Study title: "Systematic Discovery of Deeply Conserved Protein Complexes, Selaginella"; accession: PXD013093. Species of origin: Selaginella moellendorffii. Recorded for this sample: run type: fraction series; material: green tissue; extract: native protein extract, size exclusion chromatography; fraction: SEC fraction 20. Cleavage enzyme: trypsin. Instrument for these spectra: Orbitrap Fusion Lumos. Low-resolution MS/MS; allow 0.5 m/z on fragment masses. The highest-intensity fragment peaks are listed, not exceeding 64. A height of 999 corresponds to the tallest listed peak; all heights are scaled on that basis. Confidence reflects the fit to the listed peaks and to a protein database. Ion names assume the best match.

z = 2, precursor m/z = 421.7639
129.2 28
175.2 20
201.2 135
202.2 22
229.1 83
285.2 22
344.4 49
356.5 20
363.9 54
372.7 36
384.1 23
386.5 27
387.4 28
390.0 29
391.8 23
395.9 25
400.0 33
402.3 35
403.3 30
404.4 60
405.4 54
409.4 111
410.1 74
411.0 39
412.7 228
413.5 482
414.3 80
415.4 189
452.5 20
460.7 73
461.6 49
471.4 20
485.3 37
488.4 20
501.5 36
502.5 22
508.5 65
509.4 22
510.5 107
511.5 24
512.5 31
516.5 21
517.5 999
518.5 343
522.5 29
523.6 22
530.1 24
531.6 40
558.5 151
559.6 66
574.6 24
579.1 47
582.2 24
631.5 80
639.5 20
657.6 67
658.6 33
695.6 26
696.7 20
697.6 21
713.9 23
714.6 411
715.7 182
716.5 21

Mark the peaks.
175.2 y1, 285.2 b3, 402.3 y3, 412.7 prec-18^2, 501.5 y4, 558.5 y5, 559.6 y5 isotope, 657.6 y6, 658.6 y6 isotope, 714.6 y7, 715.7 y7 isotope

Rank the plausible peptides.
  KGVGVNLR (prob. 98%)

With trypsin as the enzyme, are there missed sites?
1, after K1.

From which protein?
ABC transporter domain-containing protein (SELMODRAFT_448960, D8TBL2), residues 948 to 955; it is shared, with other genes numbering 1.

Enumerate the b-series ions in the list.
b3.